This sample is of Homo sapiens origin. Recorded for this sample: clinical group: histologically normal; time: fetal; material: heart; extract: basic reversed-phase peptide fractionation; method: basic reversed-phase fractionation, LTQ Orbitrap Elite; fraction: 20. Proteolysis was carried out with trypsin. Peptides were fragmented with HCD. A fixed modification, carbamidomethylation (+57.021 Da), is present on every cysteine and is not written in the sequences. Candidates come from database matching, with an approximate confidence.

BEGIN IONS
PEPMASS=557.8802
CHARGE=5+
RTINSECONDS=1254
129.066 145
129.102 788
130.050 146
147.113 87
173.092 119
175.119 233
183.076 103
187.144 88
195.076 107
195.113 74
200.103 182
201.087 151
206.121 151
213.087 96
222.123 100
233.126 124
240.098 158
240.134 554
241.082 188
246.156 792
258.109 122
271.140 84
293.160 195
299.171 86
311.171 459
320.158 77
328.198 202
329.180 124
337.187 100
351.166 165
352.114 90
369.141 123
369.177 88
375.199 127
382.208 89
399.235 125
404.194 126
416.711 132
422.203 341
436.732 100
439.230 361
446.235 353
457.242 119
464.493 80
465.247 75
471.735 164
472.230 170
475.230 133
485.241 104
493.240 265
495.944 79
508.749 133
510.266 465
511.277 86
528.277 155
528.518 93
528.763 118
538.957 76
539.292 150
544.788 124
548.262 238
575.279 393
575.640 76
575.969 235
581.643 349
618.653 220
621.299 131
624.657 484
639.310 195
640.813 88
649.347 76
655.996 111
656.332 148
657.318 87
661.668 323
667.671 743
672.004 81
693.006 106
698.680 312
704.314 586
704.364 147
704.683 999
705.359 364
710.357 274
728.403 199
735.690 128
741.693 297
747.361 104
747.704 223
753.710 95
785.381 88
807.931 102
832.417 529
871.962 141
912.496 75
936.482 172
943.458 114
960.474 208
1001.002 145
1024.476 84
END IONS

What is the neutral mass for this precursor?
2784.365 Da, which is the difference m/z − 1.00728 multiplied by 5.

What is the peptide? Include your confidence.
  EKAQAEQEEQERLQKQKEEAEAR [99%]

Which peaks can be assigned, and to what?
173.092 is int AE-CO; 175.119 is y1; 183.076 is int AE-H2O; 200.103 is int AQ; 201.087 is int AE; 240.098 is int EQ-H2O; 240.134 is b2-H2O; 246.156 is y2; 258.109 is int EQ; 271.140 is int AQA; 311.171 is b3-H2O; 320.158 is b6-H2O(2+); 328.198 is int KAQ; 329.180 is b3; 375.199 is y3; 399.235 is int ERL; 416.711 is y7(2+); 439.230 is b4-H2O; 446.235 is y4; 457.242 is b4; 471.735 is y8-H2O(2+); 472.230 is y8-NH3(2+); 495.944 is y12(3+); 510.266 is b5-H2O; 528.277 is b5; 538.957 is y13(3+); 544.788 is y9(2+); 575.279 is y5; 581.643 is y14(3+); 624.657 is y15(3+); 639.310 is b6-H2O; 657.318 is b6; 667.671 is y16(3+); 704.314 is y6; 710.357 is y17(3+); 785.381 is b7; 807.931 is y13(2+); 832.417 is y7; 871.962 is y14(2+); 936.482 is y15(2+); 960.474 is y8; 1001.002 is y16(2+)

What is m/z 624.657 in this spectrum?
The signal at m/z 624.657 is annotated y15(3+): the last 15 residues (EQERLQKQKEEAEAR), charge 3+.

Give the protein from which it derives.
MAP7 domain-containing protein 1 (MAP7D1, Q3KQU3), residues 660 to 682.

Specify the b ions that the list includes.
b3, b4, b5, b6 and b7.

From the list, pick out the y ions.
y1, y2, y3, y4, y5, y6, y7, y8, y9, y12, y13, y14, y15, y16 and y17.